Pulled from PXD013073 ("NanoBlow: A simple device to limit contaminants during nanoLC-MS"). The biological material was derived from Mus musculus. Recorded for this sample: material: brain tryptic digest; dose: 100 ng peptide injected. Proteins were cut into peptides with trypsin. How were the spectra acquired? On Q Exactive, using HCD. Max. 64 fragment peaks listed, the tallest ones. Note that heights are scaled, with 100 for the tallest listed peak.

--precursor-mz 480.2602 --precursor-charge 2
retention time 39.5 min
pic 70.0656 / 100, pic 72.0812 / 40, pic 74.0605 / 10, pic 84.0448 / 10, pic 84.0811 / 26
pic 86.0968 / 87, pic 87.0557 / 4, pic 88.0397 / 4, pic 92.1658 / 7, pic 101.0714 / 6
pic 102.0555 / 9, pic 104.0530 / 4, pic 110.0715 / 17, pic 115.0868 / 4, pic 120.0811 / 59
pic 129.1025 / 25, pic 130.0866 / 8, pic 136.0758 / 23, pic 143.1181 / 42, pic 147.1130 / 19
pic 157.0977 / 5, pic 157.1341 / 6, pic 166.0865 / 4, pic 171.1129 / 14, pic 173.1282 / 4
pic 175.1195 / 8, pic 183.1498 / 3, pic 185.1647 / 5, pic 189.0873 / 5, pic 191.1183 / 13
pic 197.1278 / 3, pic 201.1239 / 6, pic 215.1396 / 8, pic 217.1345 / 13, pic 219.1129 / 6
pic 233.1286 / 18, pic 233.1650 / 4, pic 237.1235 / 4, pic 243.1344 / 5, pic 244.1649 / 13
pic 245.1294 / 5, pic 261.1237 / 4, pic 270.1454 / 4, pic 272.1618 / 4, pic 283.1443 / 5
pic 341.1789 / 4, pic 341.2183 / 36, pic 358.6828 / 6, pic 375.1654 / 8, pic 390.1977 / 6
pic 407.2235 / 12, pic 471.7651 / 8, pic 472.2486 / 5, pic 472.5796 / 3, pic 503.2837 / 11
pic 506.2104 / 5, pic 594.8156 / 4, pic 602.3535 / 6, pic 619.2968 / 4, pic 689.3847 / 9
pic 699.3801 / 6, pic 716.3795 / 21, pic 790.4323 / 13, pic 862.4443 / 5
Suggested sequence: PYNMLPPK
Estimated probability: 0.99
Also possible: n/a
Formula: C45H70N10O11S
Cleavages seen: 7 of 7
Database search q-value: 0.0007
Observed mass: 958.506 Da
Peak labels:
  70.0656 imm(P)
  84.0811 imm(K-NH3)
  86.0968 imm(L/I)
  87.0557 imm(N)
  104.0530 imm(M)
  129.1025 y_1-H2O
  130.0866 y_1-NH3
  136.0758 imm(Y)
  147.1130 y_1
  233.1286 a_2
  244.1649 y_2
  245.1294 int ML
  261.1237 b_2
  341.2183 y_3
  375.1654 b_3
  506.2104 b_4
  619.2968 b_5
  699.3801 y_6
  862.4443 y_7